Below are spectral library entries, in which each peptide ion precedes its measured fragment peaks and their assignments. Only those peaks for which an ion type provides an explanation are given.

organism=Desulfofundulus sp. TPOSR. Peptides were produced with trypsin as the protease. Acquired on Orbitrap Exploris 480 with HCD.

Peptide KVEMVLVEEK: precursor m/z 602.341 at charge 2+
101.11:6 = a1,
102.06:7 = imm. E,
129.10:100 = y1-H2O,
130.09:6 = y1-NH3,
147.11:19 = y1,
211.15:4 = b2-NH3,
228.17:8 = b2,
229.12:3 = internal VE,
258.15:13 = y2-H2O,
276.16:19 = y2,
339.21:4 = b3-H2O,
357.22:3 = b3,
360.16:6 = internal VEM,
387.19:10 = y3-H2O,
405.20:10 = y3,
473.24:6 = internal EMVL,
488.26:4 = b4,
504.27:11 = y4,
570.30:4 = b5-NH3,
587.33:6 = b5,
593.82:22 = precursor-NH3²⁺,
617.36:12 = y5,
672.42:4 = a6,
683.38:4 = b6-NH3,
700.41:9 = b6,
716.42:11 = y6,
799.48:7 = b7,
847.45:18 = y7,
928.53:10 = b8,
958.50:8 = y8-H2O,
959.49:3 = y8-NH3,
976.51:55 = y8,
1057.58:5 = b9,
1075.58:28 = y9
Est. probability: 0.99

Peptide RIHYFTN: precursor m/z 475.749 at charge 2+
110.07:19 = imm. H,
112.09:5 = imm. R-NH3,
120.08:59 = imm. F,
133.06:58 = y1,
136.08:66 = imm. Y,
216.10:9 = y2-H2O,
217.08:14 = y2-NH3,
221.13:8 = internal FT-CO,
234.11:43 = y2,
242.20:5 = a2,
249.12:11 = internal FT,
270.19:6 = b2,
283.15:9 = internal YF-CO,
285.66:45 = b4²⁺,
311.14:7 = internal YF,
359.20:26 = b5²⁺,
363.17:5 = y3-H2O,
379.26:9 = a3,
400.72:36 = b6-H2O²⁺,
407.25:100 = b3,
409.72:11 = b6²⁺,
466.74:7 = precursor-H2O²⁺,
467.24:16 = precursor-NH3²⁺,
542.32:31 = a4,
570.32:87 = b4,
689.39:35 = a5,
717.39:48 = b5,
818.43:12 = b6
Est. probability: 0.95

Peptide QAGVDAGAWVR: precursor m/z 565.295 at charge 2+
101.07:13 = a1,
129.10:41 = internal GV-CO,
157.10:4 = internal GV,
172.11:20 = a2,
175.12:20 = y1,
182.09:14 = b2-H2O,
183.08:7 = b2-NH3,
200.10:17 = b2,
228.13:4 = internal AGV,
239.12:4 = b3-H2O,
244.10:5 = internal DAG,
257.13:7 = b3,
272.13:9 = internal GVD,
315.13:5 = internal DAGA,
338.18:7 = b4-H2O,
339.17:9 = b4-NH3,
453.21:11 = b5-H2O,
454.20:10 = b5-NH3,
460.27:11 = y3,
531.30:10 = y4,
556.29:83 = precursor-H2O²⁺,
582.25:4 = b7-NH3,
588.33:41 = y5,
659.36:65 = y6,
756.38:8 = y7-H2O,
774.39:100 = y7,
873.47:10 = y8,
930.48:62 = y9,
1001.52:16 = y10
Est. probability: 0.99